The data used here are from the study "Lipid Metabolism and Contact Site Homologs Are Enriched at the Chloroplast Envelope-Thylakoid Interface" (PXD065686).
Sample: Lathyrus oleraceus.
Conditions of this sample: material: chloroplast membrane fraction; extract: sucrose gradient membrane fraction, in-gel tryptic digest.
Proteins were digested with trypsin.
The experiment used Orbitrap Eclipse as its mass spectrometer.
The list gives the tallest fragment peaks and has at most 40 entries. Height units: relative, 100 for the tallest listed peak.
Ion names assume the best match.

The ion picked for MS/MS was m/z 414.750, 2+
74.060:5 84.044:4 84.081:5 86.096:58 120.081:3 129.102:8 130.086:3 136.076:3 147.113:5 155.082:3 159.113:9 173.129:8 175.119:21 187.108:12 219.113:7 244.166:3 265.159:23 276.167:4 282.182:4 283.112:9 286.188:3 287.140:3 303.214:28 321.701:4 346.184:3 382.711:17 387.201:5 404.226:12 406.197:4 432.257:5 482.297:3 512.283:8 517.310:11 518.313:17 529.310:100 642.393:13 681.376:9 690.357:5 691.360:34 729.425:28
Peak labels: 529.310 y(4), 86.096 immonium L/I, 303.214 y(2), 729.425 y(6), 265.159 y(4)^2, 175.119 y(1), 642.393 y(5), 187.108 b(2), 159.113 a(2), 512.283 y(4)-NH3, 84.081 immonium K-NH3, 432.257 y(3), 84.044 immonium E-H2O, 321.701 y(5)^2, 282.182 b(3)-H2O, 286.188 y(2)-NH3
Call: VSIPEKR
Probability correct: 99%
Mods: none; Chemical formula: C36H65N11O11; Bonds covered: 6 of 6; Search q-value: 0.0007; Precursor neutral mass: 827.485 Da